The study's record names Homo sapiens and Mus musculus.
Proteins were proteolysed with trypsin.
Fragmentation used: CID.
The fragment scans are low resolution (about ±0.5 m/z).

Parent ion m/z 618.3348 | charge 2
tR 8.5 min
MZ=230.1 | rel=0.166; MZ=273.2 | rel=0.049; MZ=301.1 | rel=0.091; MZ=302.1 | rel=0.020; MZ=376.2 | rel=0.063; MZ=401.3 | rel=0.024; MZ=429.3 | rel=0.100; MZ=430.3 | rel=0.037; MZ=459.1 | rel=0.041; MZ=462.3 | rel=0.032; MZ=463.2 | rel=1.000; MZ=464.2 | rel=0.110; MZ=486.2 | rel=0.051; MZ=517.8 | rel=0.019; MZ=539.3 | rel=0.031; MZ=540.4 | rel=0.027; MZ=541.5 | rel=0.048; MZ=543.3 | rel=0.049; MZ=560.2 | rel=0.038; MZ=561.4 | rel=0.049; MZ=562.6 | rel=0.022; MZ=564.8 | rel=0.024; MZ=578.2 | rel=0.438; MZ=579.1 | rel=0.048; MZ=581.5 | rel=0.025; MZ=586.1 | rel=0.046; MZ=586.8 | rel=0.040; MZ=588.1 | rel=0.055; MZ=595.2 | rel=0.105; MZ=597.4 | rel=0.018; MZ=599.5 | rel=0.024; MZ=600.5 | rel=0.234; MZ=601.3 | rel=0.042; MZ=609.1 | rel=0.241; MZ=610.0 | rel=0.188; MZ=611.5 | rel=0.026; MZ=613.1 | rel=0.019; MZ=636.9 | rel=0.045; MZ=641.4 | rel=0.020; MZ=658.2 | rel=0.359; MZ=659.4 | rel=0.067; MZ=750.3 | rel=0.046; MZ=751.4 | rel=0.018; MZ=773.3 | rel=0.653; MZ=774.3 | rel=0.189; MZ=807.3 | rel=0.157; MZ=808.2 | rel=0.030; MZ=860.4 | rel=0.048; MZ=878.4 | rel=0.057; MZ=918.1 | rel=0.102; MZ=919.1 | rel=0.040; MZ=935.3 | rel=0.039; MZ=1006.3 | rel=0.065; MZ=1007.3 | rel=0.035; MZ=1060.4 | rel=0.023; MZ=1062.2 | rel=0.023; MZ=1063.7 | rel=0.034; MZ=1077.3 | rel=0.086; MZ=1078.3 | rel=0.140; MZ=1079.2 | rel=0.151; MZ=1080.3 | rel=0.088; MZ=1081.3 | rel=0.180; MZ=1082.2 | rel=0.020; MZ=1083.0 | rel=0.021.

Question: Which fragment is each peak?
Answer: 376.2 y1 +K[TMT6plex], 463.2 y2 +S, 578.2 y3 +D, 750.3 y5 +GD, 807.3 y6 +G, 301.1 b1 +[TMT6plex]-A, 429.3 b2 +Q, 486.2 b3 +G, 543.3 b4 +G, 658.2 b5 +D, 773.3 b6 +D, 860.4 b7 +S, 560.2 y3-H2O, 273.2 a1, 401.3 a2, 609.1 prec-H2O++, 430.3 b2 M+1, 464.2 y2 M+1, 579.1 y3 M+1, 659.4 b5 M+1, 751.4 y5 M+1, 774.3 b6 M+1, 808.2 y6 M+1

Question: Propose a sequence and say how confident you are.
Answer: [TMT6plex]-AQGGDDSK[TMT6plex] - 0.99

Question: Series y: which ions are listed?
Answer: y1, y2, y3, y5 and y6.

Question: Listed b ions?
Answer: b1, b2, b3, b4, b5, b6 and b7.

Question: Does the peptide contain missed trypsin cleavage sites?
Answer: No.